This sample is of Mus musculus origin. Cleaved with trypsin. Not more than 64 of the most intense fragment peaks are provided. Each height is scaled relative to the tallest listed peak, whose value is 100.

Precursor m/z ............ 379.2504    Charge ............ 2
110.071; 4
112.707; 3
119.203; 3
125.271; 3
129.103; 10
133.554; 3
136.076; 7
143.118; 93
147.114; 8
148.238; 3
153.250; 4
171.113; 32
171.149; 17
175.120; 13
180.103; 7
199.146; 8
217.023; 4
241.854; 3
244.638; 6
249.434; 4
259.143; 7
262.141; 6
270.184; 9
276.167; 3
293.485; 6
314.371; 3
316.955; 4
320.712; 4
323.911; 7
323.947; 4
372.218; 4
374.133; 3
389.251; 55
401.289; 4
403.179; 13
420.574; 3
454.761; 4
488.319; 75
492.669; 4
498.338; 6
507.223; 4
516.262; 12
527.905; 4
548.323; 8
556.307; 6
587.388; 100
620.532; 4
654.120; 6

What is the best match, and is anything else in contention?
GIVVLTR - confident, 98%

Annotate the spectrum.
587.388 y5, 143.118 a2, 488.319 y4, 389.251 y3, 171.113 b2, 171.149 internal VV-CO, 175.120 y1, 270.184 b3, 199.146 internal VV, 259.143 y2-NH3, 276.167 y2

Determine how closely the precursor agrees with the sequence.
The mass error is +0.6 ppm, as the calculated m/z is 379.2502.

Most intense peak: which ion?
m/z 587.388 is y5: the last 5 residues (VVLTR), charge 1+.

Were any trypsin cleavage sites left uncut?
No, none.

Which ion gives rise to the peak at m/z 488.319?
The ion y4 accounts for m/z 488.319: the last 4 residues (VLTR), charge 1+.